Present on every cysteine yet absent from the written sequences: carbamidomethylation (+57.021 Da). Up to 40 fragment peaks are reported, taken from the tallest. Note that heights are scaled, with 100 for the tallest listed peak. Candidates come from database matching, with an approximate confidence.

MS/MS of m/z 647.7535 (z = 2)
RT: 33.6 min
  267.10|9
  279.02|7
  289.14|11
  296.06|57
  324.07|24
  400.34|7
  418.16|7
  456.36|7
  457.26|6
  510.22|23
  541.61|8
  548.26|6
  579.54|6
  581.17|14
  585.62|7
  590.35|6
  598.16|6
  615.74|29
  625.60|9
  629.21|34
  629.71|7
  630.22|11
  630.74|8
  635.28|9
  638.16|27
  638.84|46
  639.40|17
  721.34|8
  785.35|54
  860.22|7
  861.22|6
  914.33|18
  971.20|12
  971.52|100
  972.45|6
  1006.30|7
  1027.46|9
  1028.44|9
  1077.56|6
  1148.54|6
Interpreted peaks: y(9)+ (971.52) | a(2)+ (296.06) | y(7)+ (785.35) | parent-H2O++ (638.84) | b(2)+ (324.07) | b(4)+ (510.22) | y(8)+ (914.33) | y(5)+ (581.17) | y(3)+ (289.14) | y(4)-H2O+ (400.34) | b(7)-NH3+ (860.22) | y(4)+ (418.16) | b(8)+ (1006.30) | b(10)+ (1148.54) | y(9)+ M+1 (972.45) | b(9)+ (1077.56)
Rank 1: CYGEGM(+15.99)YEAAK
Assignment confidence: 99%
Chemical formula: C54H79N13O20S2
Theoretical neutral mass: 1293.5006 Da
Error: -6.3 ppm
Bond coverage: 8 of 10
Protein match: Clathrin heavy chain (AB1Y20_005212, A0AB34J4Q6)
Species: Prymnesium parvum
Order not shown by the fragments: C1-Y2, G5-M6

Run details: The sample was obtained from Prymnesium parvum. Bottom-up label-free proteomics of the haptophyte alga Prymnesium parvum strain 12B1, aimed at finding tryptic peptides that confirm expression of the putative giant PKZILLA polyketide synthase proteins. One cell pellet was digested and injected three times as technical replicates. Recorded for this sample: strain: 12B1; material: lyophilized cell pellet; extract: tryptic peptides (urea/SDS lysate). Protease for the digest: trypsin. Tandem mass spectra were obtained on Orbitrap Fusion by means of CID fragmentation. Fragment tolerance: 0.5 m/z.